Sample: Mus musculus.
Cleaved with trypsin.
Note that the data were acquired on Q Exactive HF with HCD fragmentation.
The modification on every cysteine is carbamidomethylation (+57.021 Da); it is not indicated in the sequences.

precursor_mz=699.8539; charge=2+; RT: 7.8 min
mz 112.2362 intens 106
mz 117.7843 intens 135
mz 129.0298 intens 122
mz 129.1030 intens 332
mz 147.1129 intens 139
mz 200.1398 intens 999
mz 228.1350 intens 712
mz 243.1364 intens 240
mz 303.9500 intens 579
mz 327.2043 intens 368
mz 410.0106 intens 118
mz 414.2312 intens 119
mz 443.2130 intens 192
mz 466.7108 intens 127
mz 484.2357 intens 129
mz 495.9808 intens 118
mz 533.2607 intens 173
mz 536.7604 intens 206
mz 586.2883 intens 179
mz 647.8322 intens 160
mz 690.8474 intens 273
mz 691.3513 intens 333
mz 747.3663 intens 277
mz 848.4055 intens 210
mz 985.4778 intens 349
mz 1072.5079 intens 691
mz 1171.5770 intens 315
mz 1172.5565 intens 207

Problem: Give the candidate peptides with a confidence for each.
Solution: NLVSHTHSSTSTK (99%)

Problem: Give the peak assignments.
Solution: 147.1129 is y1 | 747.3663 is y7 | 848.4055 is y8 | 985.4778 is y9 | 1072.5079 is y10 | 536.7604 is y10^2+ | 1171.5770 is y11 | 586.2883 is y11^2+ | 228.1350 is b2 | 327.2043 is b3 | 414.2312 is b4 | 129.1030 is y1-H2O | 484.2357 is y9-H2O^2+ | 200.1398 is a2 | 690.8474 is parent-H2O^2+ | 691.3513 is parent-NH3^2+

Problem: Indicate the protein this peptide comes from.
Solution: Perilipin-4 (Plin4, O88492), residues 34 to 46.